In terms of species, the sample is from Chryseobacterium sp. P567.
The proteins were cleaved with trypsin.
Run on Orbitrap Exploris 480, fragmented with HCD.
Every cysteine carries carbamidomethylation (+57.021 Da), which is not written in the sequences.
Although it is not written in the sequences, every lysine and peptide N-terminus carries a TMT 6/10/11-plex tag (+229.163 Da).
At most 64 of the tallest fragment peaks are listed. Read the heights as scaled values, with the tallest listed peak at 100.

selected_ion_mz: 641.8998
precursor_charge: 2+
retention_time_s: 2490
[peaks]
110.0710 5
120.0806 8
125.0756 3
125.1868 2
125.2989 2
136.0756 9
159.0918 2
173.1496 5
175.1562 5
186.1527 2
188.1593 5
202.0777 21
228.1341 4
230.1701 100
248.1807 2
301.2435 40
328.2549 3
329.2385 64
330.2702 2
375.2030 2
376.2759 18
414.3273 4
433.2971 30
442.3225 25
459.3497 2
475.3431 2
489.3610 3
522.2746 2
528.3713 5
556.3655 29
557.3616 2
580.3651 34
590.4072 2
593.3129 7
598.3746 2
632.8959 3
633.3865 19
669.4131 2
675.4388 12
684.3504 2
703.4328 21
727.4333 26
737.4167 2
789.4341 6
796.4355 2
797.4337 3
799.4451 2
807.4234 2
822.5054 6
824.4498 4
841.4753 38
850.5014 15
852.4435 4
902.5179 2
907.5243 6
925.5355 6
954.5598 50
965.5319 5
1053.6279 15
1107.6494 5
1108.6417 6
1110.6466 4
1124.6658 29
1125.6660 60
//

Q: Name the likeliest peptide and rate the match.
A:
* VLNFFGK	almost certain

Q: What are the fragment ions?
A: 376.2759 [y1 +K] | 433.2971 [y2 +G] | 580.3651 [y3 +F] | 727.4333 [y4 +F] | 841.4753 [y5 +N] | 954.5598 [y6 +L] | 329.2385 [b1 +V] | 442.3225 [b2 +L] | 556.3655 [b3 +N] | 703.4328 [b4 +F] | 850.5014 [b5 +F] | 907.5243 [b6 +G] | 824.4498 [y5-NH3] | 301.2435 [a1] | 414.3273 [a2] | 528.3713 [a3] | 675.4388 [a4] | 822.5054 [a5] | 632.8959 [p-H2O^2] | 633.3865 [p-NH3^2] | 228.1341 [internal LN] | 375.2030 [internal LNF] | 522.2746 [internal LNFF] | 120.0806 [imm(F)] | 230.1701 [tag ion]

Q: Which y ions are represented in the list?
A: y1, y2, y3, y4, y5 and y6.

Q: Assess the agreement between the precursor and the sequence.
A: By calculation the m/z is 641.8998, which means an error of 0.0 ppm.

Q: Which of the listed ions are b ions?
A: b1, b2, b3, b4, b5 and b6.